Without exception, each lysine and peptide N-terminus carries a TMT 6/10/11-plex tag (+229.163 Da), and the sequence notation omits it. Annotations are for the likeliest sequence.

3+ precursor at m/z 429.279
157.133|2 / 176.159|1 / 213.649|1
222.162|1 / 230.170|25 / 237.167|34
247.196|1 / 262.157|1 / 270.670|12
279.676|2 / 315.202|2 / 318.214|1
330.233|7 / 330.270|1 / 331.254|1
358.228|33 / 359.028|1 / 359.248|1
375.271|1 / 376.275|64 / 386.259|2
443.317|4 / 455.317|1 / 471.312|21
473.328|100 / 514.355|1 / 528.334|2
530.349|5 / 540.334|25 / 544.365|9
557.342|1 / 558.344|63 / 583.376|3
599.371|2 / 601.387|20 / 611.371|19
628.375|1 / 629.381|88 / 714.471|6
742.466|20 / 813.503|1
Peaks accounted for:
m/z 376.275: y1
m/z 473.328: y2
m/z 237.167: y2++
m/z 544.365: y3
m/z 358.228: b1
m/z 471.312: b2
m/z 558.344: b3
m/z 629.381: b4
m/z 742.466: b5
m/z 813.503: b6
m/z 359.248: y1-NH3
m/z 455.317: y2-H2O
m/z 540.334: b3-H2O
m/z 611.371: b4-H2O
m/z 330.233: a1
m/z 443.317: a2
m/z 530.349: a3
m/z 601.387: a4
m/z 714.471: a5
m/z 230.170: whole tag
Match: QLSALAPK (99%)
Mods: only the fixed ones | Chemical formula: C53[13C]8H106N12[15N]2O15 | Monoisotopic mass: 1284.8171 Da | Cleavages seen: 7 of 7 | Taxon: Drosophila melanogaster | Neutral mass: 1284.815 Da

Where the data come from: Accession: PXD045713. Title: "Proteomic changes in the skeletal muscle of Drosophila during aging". The sample was sourced from Drosophila melanogaster. The sample: run type: fraction series; strain: w1118; material: thorax (skeletal muscle), male; mixed conditions: age 1 week and 8 weeks; fraction: 4. Digestion was done with trypsin. These are HCD spectra acquired on Orbitrap Fusion.